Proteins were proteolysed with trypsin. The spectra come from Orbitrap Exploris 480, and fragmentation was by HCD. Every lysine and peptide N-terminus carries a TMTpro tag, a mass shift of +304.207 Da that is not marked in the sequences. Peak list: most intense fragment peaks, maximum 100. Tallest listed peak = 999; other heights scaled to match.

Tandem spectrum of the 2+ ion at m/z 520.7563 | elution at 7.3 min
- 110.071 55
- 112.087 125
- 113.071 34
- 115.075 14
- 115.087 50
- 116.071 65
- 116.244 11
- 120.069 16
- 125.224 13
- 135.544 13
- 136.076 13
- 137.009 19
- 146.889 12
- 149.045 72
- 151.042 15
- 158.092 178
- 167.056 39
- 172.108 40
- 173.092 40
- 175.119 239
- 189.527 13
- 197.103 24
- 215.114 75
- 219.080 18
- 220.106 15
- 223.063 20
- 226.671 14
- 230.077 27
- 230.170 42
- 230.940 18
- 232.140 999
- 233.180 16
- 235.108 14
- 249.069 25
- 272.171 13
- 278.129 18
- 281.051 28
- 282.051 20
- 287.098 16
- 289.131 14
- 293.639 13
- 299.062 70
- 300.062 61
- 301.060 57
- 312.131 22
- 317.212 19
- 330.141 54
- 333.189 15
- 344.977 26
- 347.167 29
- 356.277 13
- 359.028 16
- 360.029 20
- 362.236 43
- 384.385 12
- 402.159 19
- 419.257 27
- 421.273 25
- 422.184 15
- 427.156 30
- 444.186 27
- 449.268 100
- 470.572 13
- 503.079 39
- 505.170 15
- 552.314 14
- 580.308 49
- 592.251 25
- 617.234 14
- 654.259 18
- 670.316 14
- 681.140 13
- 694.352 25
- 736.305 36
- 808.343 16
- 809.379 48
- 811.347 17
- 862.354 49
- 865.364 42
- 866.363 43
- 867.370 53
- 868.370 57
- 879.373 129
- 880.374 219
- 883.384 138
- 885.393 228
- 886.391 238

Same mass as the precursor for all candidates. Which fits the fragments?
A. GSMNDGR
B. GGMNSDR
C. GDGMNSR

The answer is GSMNDGR, option A.

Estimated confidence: 99%
Peak labels:
- y1, 175.119
- y2, 232.140
- y3, 347.167
- y5, 592.251
- b1, 362.236
- b2, 449.268
- b3, 580.308
- b4, 694.352
- b5, 809.379
- y1-NH3, 158.092
- y2-NH3, 215.114
- y3-NH3, 330.141
- y4-NH3, 444.186
- a2, 421.273
- a3, 552.314
- internal SM, 219.080
- internal ND, 230.077
- internal NDG, 287.098
- imm R-NH3, 112.087